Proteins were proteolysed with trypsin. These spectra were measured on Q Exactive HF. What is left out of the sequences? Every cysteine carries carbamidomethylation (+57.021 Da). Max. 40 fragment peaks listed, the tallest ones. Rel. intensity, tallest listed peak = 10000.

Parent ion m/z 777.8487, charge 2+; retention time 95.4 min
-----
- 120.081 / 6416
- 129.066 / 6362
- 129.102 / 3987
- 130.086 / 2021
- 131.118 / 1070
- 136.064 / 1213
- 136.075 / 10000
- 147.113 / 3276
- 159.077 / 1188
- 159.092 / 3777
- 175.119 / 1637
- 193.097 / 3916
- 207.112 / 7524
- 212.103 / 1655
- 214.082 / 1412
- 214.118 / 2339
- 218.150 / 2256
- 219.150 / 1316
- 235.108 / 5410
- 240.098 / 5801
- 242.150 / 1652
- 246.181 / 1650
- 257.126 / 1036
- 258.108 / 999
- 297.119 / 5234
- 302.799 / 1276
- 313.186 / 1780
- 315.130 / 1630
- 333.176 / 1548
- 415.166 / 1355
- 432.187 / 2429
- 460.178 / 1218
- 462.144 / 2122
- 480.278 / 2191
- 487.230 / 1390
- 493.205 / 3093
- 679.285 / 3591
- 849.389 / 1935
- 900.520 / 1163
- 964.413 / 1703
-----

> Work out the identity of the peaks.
{"147.113": "y1", "218.150": "y2", "333.176": "y3", "493.205": "y4", "679.285": "y5", "849.389": "y7", "964.413": "y8", "258.108": "b2", "315.130": "b3", "129.102": "y1-18", "130.086": "y1-17", "240.098": "b2-18", "297.119": "b3-18", "460.178": "b4-18", "462.144": "internal-WCD", "136.075": "imm(Y)", "159.092": "imm(W)"}

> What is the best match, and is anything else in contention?
1. EQGYIDGIWCDAK [99%]

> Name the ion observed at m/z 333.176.
It is y3 at m/z 333.176: the last 3 residues (DAK), charge 1+.

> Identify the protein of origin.
Succinate-semialdehyde dehydrogenase (gabD, B4F284, Proteus mirabilis), residues 11 to 23.

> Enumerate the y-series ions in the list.
y1, y2, y3, y4, y5, y7 and y8.

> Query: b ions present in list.
b2 and b3.